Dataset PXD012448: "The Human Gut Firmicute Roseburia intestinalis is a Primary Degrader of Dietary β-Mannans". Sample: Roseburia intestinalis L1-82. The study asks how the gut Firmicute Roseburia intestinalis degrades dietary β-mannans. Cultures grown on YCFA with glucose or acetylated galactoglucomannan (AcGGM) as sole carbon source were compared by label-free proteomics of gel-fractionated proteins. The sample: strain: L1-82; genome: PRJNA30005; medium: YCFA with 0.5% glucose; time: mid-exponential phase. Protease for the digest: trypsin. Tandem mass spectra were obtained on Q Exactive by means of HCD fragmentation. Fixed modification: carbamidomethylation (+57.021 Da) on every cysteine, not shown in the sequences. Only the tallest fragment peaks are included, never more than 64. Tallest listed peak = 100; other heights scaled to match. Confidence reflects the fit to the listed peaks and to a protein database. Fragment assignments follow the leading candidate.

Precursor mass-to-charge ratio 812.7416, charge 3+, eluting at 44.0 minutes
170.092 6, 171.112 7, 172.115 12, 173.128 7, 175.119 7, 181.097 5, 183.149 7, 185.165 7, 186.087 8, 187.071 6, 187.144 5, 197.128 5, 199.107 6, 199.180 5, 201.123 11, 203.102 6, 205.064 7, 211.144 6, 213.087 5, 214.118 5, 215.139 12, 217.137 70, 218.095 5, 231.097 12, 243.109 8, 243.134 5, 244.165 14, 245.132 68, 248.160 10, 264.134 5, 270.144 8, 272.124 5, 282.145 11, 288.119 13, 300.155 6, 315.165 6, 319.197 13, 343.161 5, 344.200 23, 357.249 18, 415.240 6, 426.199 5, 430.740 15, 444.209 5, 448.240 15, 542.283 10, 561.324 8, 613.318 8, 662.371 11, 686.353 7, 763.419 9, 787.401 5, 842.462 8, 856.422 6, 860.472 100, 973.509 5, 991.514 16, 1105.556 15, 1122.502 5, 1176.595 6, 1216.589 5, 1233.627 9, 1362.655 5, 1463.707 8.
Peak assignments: y2 at 248.160 | y3 at 319.197 | y4 at 448.240 | y5 at 561.324 | y6 at 662.371 | y7 at 763.419 | y8 at 860.472 | y8^2+ at 430.740 | y9 at 991.514 | y10 at 1105.556 | y11 at 1176.595 | y13 at 1362.655 | y14 at 1463.707 | b2 at 245.132 | b3 at 344.200 | b4 at 415.240 | b7 at 686.353 | b8 at 787.401 | b10 at 973.509 | y8-H2O at 842.462 | y12-NH3 at 1216.589 | b9-H2O at 856.422 | a2 at 217.137 | VA internal at 171.112 | VT-CO internal at 173.128 | PT-H2O internal at 181.097 | AN internal at 186.087 | AN[+0.9840] internal at 187.071 | TL-CO internal at 187.144 | TL-H2O internal at 197.128 | PT internal at 199.107 | VT internal at 201.123 | TT internal at 203.102 | TE-H2O internal at 213.087 | TL internal at 215.139 | TE internal at 231.097 | GAN internal at 243.109 | LE internal at 243.134 | N[+0.9840]GV internal at 272.124 | PTT-H2O internal at 282.145 | TEG internal at 288.119 | PTT internal at 300.155 | VAN[+0.9840]G internal at 343.161 | PTTLE internal at 542.283 | PTTLEA internal at 613.318
Top candidate: MLVAN[+0.9840]GVTSVTEGANMPTTLEATK - 0.95
PTMs: deamidation on N5; Cleavages seen: 17 of 23; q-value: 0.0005